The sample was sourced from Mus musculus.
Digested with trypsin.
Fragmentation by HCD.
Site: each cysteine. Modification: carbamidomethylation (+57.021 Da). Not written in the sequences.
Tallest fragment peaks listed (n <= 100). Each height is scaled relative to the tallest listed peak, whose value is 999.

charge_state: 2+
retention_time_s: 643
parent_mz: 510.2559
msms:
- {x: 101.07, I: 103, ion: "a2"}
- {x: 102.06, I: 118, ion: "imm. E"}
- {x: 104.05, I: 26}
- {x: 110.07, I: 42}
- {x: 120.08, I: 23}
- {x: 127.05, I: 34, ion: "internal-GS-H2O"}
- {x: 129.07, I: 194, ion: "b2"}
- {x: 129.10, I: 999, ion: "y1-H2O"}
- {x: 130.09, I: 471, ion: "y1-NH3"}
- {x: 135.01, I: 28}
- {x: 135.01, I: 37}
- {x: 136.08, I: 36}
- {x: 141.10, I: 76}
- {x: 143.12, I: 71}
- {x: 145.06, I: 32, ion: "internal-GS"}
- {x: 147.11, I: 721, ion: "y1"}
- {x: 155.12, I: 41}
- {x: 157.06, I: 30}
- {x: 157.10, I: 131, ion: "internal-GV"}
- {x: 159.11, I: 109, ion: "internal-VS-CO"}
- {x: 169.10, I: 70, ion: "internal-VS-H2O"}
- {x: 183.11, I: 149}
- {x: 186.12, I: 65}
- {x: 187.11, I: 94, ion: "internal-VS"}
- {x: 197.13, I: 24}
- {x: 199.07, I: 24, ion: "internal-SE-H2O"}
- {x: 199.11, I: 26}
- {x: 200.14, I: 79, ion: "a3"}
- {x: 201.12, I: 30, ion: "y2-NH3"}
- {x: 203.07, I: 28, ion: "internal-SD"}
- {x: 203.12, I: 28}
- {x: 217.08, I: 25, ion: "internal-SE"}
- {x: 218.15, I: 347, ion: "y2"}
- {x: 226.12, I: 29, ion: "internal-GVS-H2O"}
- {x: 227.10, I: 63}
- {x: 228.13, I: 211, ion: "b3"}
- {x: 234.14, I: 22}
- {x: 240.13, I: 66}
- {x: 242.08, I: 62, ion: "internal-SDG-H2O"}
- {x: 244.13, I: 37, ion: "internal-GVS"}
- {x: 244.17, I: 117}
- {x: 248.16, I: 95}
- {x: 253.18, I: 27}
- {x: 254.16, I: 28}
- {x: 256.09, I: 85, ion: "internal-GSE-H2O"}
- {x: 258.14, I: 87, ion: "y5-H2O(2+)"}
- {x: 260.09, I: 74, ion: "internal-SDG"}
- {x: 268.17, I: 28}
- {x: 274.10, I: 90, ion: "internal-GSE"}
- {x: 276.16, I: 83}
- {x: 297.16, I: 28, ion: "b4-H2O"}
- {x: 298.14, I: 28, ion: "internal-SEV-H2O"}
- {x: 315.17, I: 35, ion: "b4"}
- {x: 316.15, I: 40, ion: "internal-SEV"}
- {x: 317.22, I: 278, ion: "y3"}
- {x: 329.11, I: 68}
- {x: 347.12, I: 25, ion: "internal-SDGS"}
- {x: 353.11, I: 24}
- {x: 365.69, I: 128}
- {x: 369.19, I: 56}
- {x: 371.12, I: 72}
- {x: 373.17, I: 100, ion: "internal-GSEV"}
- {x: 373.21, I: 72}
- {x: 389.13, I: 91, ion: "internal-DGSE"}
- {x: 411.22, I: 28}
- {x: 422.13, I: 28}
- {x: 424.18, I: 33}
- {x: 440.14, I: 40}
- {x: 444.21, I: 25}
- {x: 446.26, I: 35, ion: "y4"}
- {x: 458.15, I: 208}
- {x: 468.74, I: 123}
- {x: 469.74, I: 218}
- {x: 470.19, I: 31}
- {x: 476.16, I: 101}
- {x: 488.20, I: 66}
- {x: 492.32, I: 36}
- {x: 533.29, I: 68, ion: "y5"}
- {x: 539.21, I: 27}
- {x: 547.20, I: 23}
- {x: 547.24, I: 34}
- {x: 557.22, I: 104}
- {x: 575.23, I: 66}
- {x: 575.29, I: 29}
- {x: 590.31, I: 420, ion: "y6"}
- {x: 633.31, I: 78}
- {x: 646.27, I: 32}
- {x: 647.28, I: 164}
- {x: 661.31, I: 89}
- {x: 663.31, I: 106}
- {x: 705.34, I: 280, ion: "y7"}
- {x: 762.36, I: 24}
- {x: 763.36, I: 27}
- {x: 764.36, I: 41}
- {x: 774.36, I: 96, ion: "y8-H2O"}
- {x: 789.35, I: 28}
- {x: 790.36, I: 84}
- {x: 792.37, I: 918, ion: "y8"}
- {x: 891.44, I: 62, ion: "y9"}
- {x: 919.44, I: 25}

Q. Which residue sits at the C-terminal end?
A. Lysine, i.e. K.

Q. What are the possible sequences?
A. AGVSDGSEVAK [near certain]

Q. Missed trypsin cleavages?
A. No site was missed.